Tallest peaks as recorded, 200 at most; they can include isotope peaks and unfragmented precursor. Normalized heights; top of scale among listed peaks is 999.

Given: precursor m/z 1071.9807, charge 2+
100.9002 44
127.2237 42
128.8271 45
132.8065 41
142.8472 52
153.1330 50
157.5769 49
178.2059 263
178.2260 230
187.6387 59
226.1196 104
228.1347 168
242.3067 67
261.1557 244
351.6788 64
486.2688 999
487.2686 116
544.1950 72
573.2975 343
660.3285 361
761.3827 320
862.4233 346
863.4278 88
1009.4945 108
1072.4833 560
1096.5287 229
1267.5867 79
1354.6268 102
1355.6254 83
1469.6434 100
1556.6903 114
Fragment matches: 226.12 = internal-PQ, 228.13 = b2, 261.16 = y2, 486.27 = y4, 487.27 = y4 iso1, 573.30 = y5, 660.33 = y6, 761.38 = y7, 862.42 = y8, 863.43 = y8 iso1, 1009.49 = y9, 1096.53 = y10, 1267.59 = y12, 1354.63 = y13, 1355.63 = y13 iso1, 1469.64 = y14, 1556.69 = y15
Sequence: LNSGNTSDSGNSFTTSSPQNK
Probability correct: 0.99
Elemental formula: C85H135N27O38
Calculated mass: 2141.9461 Da
Explained intensity: 70%
Bonds covered: 13 of 20
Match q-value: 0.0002
Observed mass: 2141.947 Da
Stretches of unproven order: L1-N2, S3-T6, G10-N11, P18-Q19, N20-K21

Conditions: Experimental condition: run type: standard; material: synthetic tryptic peptide pool. Instrument = Orbitrap Fusion ETD; fragmentation = HCD. The peptides are synthetic standards.